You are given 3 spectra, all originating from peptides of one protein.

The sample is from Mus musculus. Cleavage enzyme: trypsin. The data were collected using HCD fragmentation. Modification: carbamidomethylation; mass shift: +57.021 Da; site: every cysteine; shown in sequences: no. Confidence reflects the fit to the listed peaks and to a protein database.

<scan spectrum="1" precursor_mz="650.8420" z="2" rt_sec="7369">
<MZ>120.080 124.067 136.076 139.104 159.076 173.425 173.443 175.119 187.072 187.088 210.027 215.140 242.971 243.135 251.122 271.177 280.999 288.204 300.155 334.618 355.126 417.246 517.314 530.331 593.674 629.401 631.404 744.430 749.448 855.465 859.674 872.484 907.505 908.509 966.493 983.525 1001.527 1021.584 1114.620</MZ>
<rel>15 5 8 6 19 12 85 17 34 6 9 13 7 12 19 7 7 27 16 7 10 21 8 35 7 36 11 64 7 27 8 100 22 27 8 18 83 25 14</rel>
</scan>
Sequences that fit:
1. DALEQDVLELR - 99%
Assigned peaks: 175.119 -> y1 | 288.204 -> y2 | 417.246 -> y3 | 530.331 -> y4 | 629.401 -> y5 | 744.430 -> y6 | 872.484 -> y7 | 1001.527 -> y8 | 1114.620 -> y9 | 187.072 -> b2 | 300.155 -> b3 | 271.177 -> y2-NH3 | 855.465 -> y7-NH3 | 983.525 -> y8-H2O | 159.076 -> a2 | 215.140 -> LE-CO internal | 243.135 -> LE internal

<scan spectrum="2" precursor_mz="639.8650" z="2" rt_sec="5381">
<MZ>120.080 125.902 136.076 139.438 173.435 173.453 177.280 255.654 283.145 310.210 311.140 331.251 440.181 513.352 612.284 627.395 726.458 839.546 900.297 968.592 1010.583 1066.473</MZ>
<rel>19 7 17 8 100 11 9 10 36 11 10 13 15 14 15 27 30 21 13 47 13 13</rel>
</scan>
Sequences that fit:
1. FYELVNPLRK - 99%
Assigned peaks: 513.352 -> y4 | 627.395 -> y5 | 726.458 -> y6 | 839.546 -> y7 | 968.592 -> y8 | 311.140 -> b2 | 440.181 -> b3 | 283.145 -> a2 | 120.080 -> immonium F | 136.076 -> immonium Y

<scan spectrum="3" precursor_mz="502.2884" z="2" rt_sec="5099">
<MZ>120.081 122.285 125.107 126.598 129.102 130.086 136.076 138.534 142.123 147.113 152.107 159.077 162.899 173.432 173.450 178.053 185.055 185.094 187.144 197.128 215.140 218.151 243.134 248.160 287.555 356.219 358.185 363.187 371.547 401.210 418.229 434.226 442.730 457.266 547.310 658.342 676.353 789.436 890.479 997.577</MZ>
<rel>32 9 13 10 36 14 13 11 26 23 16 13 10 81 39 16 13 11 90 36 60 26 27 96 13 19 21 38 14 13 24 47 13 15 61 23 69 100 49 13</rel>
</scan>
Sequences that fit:
1. LTLELADTK - 99%
Assigned peaks: 147.113 -> y1 | 248.160 -> y2 | 363.187 -> y3 | 434.226 -> y4 | 547.310 -> y5 | 676.353 -> y6 | 789.436 -> y7 | 890.479 -> y8 | 215.140 -> b2 | 457.266 -> b4 | 129.102 -> y1-H2O | 130.086 -> y1-NH3 | 658.342 -> y6-H2O | 197.128 -> b2-H2O | 187.144 -> a2 | 243.134 -> LE internal | 356.219 -> LEL internal

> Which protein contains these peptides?
Progesterone immunomodulatory binding factor 1 (Pibf1, E9Q6K3).

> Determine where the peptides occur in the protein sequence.
FYELVNPLRK (187-196), LTLELADTK (243-251), DALEQDVLELR (272-282).

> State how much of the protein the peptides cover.
The protein has 756 residues and they cover 30 of them (4%).